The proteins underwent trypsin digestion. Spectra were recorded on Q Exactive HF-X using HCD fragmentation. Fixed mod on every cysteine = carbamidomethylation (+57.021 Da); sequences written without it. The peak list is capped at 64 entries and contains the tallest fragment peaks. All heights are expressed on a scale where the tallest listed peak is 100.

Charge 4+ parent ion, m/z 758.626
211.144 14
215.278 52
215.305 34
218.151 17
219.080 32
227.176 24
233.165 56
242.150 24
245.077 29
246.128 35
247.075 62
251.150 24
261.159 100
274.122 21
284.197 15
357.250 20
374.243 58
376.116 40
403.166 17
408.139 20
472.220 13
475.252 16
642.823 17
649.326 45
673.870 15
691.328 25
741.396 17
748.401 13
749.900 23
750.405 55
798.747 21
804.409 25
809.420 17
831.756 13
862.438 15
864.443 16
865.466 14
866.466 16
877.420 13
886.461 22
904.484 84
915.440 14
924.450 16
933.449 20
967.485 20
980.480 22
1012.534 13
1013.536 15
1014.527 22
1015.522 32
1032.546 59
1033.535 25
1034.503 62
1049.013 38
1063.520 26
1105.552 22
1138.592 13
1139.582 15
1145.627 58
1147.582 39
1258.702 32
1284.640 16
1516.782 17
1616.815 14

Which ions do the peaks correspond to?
[(218.151, "y(2) +AK"), (475.252, "y(4) +EQ"), (691.328, "y(6) +TD"), (804.409, "y(7) +L"), (933.449, "y(8) +E"), (1034.503, "y(9) +T"), (1147.582, "y(10) +L"), (1284.640, "y(11) +H"), (642.823, "y(11)++"), (980.480, "y(17)++"), (1049.013, "y(18)++ +H"), (1105.552, "y(19)++ +L"), (798.747, "y(21)+++ +AL"), (967.485, "y(25)+++"), (247.075, "b(2) +MD"), (376.116, "b(3) +E"), (915.440, "y(8)-H2O"), (219.080, "a(2)"), (284.197, "VAL internal"), (408.139, "DEY internal")]

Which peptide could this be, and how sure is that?
MDEYVALLHLQTFDAHLTELTDEQAK
Conf.: 99%

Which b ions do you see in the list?
b2 and b3.

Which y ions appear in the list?
y2, y4, y6, y7, y8, y9, y10, y11, y17, y18, y19, y21 and y25.

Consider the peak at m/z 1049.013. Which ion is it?
The annotation at m/z 1049.013 is y(18)++, which stands for the last 18 residues (HLQTFDAHLTELTDEQAK), charge 2+.

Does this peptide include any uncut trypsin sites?
Missed sites: 0.